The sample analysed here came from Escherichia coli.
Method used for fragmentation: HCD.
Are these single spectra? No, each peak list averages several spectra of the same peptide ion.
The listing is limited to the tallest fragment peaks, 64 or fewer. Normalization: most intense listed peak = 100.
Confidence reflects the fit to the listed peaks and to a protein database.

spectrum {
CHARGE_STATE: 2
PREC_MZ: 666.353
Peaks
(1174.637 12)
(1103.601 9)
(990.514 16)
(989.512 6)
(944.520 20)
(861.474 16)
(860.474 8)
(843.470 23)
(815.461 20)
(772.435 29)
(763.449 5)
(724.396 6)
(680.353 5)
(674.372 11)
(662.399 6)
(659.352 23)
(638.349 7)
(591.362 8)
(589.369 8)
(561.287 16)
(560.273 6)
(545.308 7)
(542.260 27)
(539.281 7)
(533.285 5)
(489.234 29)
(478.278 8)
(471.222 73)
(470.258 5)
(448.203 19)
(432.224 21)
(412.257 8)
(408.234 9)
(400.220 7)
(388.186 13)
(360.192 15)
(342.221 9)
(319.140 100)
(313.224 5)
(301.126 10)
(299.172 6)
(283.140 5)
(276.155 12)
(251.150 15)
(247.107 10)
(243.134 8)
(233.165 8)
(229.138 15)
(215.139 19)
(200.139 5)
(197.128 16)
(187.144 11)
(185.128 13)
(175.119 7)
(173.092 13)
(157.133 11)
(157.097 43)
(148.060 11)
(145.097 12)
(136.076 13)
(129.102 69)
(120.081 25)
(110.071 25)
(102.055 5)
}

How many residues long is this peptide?
Length: 11 residues.

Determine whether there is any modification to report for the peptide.
Affirmative: cyclisation to pyroglutamate on Q1.

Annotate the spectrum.
319.140 → y2 +HY
432.224 → y3 +I
545.308 → y4 +I
659.352 → y5 +N
772.435 → y6 +L
843.470 → y7 +A
944.520 → y8 +T
388.186 → b3 +Q[Gln->pyro-Glu]YI
489.234 → b4 +T
560.273 → b5 +A
301.126 → y2-H2O
471.222 → b4-H2O
542.260 → b5-H2O
247.107 → a2
360.192 → a3
145.097 → TA-CO internal
157.133 → AL-CO internal
173.092 → TA internal
185.128 → AL internal
187.144 → IT-CO internal
197.128 → IT-H2O internal
215.139 → IT internal
251.150 → IH internal
299.172 → ALN internal
400.220 → TALN internal
412.257 → ALNI internal
478.278 → NIIH internal
110.071 → Imm-H
136.076 → Imm-Y

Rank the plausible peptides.
Q[Gln->pyro-Glu]YITALNIIHY - confident